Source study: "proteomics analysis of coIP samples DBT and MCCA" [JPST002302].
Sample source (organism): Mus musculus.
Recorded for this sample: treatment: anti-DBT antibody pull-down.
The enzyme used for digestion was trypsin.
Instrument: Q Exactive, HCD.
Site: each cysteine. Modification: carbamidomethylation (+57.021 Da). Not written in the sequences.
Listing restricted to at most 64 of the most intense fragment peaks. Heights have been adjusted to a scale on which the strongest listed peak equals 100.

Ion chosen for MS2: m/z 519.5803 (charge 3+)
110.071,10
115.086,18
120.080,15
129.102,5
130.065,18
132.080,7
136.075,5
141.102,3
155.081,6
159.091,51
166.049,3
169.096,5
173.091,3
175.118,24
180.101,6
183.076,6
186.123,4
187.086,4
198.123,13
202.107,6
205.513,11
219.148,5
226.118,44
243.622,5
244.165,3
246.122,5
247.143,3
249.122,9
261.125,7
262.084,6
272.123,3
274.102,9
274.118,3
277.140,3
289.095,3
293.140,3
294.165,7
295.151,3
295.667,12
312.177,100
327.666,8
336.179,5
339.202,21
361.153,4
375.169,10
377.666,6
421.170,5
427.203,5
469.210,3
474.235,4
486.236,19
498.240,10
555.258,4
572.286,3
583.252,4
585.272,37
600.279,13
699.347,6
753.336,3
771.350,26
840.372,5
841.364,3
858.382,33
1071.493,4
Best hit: (+26.02)-AQIM(+15.99)NVSWSADHR
Reliability: high, 90%
Calculated monoisotopic mass: 1555.7202 Da; Precursor mass error: -0.7 ppm; Matched intensity: 72%; Backbone bonds with an ion: 11 of 12; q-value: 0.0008; Protein match: Lipoamide acyltransferase component of branched-chain alpha-keto acid dehydrogenase complex, mitochondrial (Dbt, P53395); Position in protein: 441-453; Organism: Mus musculus; Neutral mass: 1555.719 Da
Interpreted peaks: [(312.18, "y2+"), (159.09, "imm W"), (226.12, "b2+"), (585.27, "y5+"), (858.38, "y7+"), (771.35, "y6+"), (175.12, "y1+"), (339.20, "b3+"), (486.24, "b4+"), (198.12, "a2+"), (600.28, "b5+"), (110.07, "imm H"), (498.24, "y4+"), (375.17, "int(IM(+15.99)N)"), (274.10, "int(SAD)"), (261.13, "int(IM(+15.99))"), (294.17, "y2-H2O+"), (262.08, "int(M(+15.99)N)"), (377.67, "y6-NH3++"), (699.35, "b6+"), (427.20, "y3+"), (246.12, "int(SW-CO)"), (840.37, "y7-H2O+"), (361.15, "int(M(+15.99)NV)"), (583.25, "b5-NH3+"), (1071.49, "y9+"), (474.24, "int(IM(+15.99)NV)"), (295.15, "y2-NH3+"), (274.12, "int(SW)"), (293.14, "y5++"), (841.36, "y7-NH3+"), (753.34, "y6-H2O+"), (469.21, "b4-NH3+"), (572.29, "a5+")]